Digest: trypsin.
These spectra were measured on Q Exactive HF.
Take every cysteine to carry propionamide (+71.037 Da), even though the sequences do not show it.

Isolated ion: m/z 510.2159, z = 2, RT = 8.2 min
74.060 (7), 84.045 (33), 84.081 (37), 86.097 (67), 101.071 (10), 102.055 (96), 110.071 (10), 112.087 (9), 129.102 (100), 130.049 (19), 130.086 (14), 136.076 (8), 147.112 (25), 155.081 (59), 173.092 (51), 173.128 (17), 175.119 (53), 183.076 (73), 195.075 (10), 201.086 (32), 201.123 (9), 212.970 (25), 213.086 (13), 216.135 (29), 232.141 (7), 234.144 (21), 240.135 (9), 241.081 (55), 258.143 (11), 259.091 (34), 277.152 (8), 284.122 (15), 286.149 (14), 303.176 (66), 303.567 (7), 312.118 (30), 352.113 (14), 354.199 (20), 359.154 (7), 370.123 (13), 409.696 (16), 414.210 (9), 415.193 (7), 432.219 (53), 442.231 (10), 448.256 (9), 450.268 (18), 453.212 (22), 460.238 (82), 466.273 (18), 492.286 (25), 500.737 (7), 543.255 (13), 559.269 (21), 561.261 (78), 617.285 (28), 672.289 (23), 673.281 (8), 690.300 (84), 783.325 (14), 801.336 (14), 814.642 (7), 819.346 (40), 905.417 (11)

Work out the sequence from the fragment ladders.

The uncharged mass of the precursor at m/z 510.2159 (2+) is 1018.417 Da.

y series read C-terminus first; origin at water plus a proton (19.018):
y1 175.119: +156.101 = R
y2 303.176: +128.057 = Q
y3 432.219: +129.043 = E
y4 561.261: +129.042 = E
y5 690.300: +129.039 = E
y6 819.346: +129.046 = E
Going from the last y ion to the whole peptide (MH+): 200.08 = a gap, perhaps A + E

Combined: <gap 200.08>EEEEQR. These steps give only the mass of each gap.

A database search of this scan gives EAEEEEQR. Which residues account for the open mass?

EA accounts for the 200.08 gap (calc. 200.080).
Peptide mass: 1018.420 Da (calculated).

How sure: 99%
Ions assigned: [(84.045, "Imm-E-H2O"), (101.071, "Imm-Q"), (102.055, "a1"), (112.087, "Imm-R-NH3"), (173.092, "a2"), (175.119, "y1"), (183.076, "b2-H2O"), (201.086, "b2"), (241.081, "EE-H2O internal"), (259.091, "EE internal"), (286.149, "y2-NH3"), (303.176, "y2"), (312.118, "b3-H2O"), (414.210, "y3-H2O"), (415.193, "y3-NH3"), (432.219, "y3"), (543.255, "y4-H2O"), (561.261, "y4"), (672.289, "y5-H2O"), (673.281, "y5-NH3"), (690.300, "y5"), (801.336, "y6-H2O"), (819.346, "y6")]